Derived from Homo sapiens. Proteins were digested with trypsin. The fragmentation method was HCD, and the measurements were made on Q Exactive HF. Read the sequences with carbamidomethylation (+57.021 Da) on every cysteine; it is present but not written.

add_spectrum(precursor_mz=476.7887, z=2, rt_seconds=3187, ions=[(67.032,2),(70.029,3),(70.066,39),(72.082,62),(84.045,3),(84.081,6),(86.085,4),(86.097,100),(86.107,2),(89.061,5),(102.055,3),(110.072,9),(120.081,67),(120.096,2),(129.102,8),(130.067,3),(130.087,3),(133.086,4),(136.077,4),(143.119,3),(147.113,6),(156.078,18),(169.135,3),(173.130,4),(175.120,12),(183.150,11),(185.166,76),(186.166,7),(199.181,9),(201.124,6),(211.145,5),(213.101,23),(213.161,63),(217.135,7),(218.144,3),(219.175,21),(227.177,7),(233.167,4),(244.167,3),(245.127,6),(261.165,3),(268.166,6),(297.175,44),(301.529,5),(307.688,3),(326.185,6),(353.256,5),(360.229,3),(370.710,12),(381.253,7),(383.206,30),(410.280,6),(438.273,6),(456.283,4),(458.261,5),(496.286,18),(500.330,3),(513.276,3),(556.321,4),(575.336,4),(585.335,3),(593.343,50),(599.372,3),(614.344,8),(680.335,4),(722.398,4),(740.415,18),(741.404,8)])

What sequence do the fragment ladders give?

At charge 2+, a precursor m/z of 476.7887 gives a neutral mass of 951.563 Da.

In the y series, reading runs from the C-terminus and begins at water plus a proton (19.018):
y1 156.078: +137.060 = H
y2 213.101: +57.023 = G
y3 326.185: +113.084 = L/I
y4 383.206: +57.021 = G
y5 496.286: +113.080 = L/I
y6 593.343: +97.057 = P
y7 740.415: +147.072 = F
From the last y ion to the intact peptide (MH+): 212.16 = a gap that fits L/I + V (order open)

For the b series, read from the N-terminus and start from a proton (1.007):
b2 213.161: +212.154 = a gap that fits L/I + V (order open)
b3 360.229: +147.068 = F

Result: [212.154]FPLGLGH, incomplete where a mass is shown. L is written for L/I.

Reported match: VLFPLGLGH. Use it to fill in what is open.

VL accounts for the 212.154 gap (calc. 212.152).
Peptide mass: 951.554 Da (calculated).

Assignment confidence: 99%
Ion assignments:
70.066  imm. P
72.082  imm. V
86.097  imm. L/I
110.072  imm. H
120.081  imm. F
156.078  y(1)
183.150  internal-PL-CO
185.166  a(2)
211.145  internal-PL
213.101  y(2)
213.161  b(2)
268.166  internal-PLG
297.175  y(6)²⁺
326.185  y(3)
360.229  b(3)
370.710  y(7)²⁺
381.253  internal-PLGL
383.206  y(4)
438.273  internal-PLGLG
496.286  y(5)
593.343  y(6)
740.415  y(7)